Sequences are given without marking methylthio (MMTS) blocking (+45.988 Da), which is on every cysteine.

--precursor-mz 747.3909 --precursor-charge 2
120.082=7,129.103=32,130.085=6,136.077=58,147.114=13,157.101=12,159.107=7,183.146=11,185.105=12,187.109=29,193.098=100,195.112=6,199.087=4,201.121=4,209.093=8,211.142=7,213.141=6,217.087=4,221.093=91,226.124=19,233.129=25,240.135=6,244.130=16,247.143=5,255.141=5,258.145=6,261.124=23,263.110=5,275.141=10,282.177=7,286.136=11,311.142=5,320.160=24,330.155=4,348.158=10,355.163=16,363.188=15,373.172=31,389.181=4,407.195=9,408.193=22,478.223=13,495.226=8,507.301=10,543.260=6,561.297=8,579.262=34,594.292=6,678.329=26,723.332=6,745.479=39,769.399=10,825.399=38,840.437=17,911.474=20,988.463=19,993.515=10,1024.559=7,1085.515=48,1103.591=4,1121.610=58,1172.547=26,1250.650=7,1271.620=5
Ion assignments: y(1) 147.114 | y(4) 507.301 | y(6) 769.399 | y(7) 840.437 | y(8) 911.474 | y(9) 1024.559 | y(10) 1121.610 | y(11) 1250.650 | b(2) 244.130 | b(3) 373.172 | y(1)-H2O 129.103 | y(1)-NH3 130.085 | y(2)-NH3 187.109 | y(10)-H2O 1103.591 | b(3)-H2O 355.163 | immonium F 120.082
First choice: DKEPLAAFDRFGK
Reliability: 0.99
Error: -0.1 ppm
Explained intensity: 25%
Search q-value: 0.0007
Measured neutral mass: 1492.767 Da

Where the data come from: The biological material was derived from Solanum tuberosum. Recorded for this sample: material: tuber tissue. Enzyme used for proteolysis: trypsin. Data were collected on Q Exactive.